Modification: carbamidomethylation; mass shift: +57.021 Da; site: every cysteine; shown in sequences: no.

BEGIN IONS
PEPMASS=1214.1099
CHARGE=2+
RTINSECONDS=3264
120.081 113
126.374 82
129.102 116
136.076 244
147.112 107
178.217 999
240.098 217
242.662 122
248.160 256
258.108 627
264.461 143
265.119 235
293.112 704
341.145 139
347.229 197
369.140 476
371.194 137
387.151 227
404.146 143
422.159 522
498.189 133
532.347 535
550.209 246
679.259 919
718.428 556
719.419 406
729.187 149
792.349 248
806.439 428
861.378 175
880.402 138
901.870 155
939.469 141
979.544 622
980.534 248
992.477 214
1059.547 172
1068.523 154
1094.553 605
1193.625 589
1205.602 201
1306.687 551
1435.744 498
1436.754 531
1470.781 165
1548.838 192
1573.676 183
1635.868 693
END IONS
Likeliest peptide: YEEQEISLEIVDNFWGKVTK
How sure: near certain
Runners-up: n/a
Modifications: none
Molecular formula: C111H167N25O36
Error: +1.9 ppm
Share of listed intensity explained: 81%
Cleavage: one end was not made by the enzyme
Fragment assignments:
mz,ion
120.08,immonium F
129.10,y1-H2O
136.08,immonium Y
147.11,y1
240.10,EQ-H2O internal
248.16,y2
258.11,EQ internal
265.12,a2
293.11,b2
347.23,y3
369.14,EEQ-H2O internal
371.19,QEI internal
387.15,EEQ internal
404.15,b3-H2O
422.16,b3
532.35,y5
550.21,b4
679.26,b5
718.43,y6
719.42,y6 isotope
792.35,b6
861.38,b7-H2O
939.47,y16 2+
979.54,y8
980.53,y8 isotope
992.48,b8
1059.55,y18-NH3 2+
1094.55,y9
1193.63,y10
1205.60,precursor-NH3 2+
1306.69,y11
1435.74,y12
1436.75,y12 isotope
1548.84,y13
1635.87,y14

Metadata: Instrument: Orbitrap Fusion ETD (fragmentation by HCD). Source: synthetic peptides.